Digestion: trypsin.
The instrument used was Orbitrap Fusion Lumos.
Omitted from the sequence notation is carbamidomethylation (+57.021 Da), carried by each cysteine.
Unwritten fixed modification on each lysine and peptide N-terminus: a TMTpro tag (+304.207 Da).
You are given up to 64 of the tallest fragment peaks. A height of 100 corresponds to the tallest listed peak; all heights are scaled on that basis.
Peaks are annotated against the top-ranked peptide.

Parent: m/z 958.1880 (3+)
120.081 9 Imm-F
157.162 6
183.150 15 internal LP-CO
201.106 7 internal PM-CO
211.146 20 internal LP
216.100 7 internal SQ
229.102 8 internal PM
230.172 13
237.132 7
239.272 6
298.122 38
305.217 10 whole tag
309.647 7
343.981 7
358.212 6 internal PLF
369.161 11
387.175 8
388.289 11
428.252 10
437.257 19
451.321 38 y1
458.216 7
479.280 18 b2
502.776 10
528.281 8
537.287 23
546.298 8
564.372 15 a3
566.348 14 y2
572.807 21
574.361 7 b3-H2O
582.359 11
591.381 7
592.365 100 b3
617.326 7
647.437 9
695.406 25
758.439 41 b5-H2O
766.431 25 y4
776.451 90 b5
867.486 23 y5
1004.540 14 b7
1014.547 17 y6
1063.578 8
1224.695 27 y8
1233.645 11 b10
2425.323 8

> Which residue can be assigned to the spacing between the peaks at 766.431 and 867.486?
A residue mass of 101.048, that of threonine (T), matches the observed gap of 101.055.

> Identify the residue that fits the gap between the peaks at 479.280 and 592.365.
The spacing of 113.085 matches leucine or isoleucine (L/I), whose residue mass is 113.084.

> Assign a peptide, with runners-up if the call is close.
{"SSLPSPMSAALSSQPLFTAEDK": "very strong"}

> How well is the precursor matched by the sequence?
Calc. m/z 958.1801, error +8.2 ppm.

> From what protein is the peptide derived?
Eukaryotic translation initiation factor 4 gamma 3 (Eif4g3, Q80XI3), residues 277 to 298.

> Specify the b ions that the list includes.
b2, b3, b5, b7 and b10.

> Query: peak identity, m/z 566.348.
Peak m/z 566.348 -> y2: the last 2 residues (DK), charge 1+.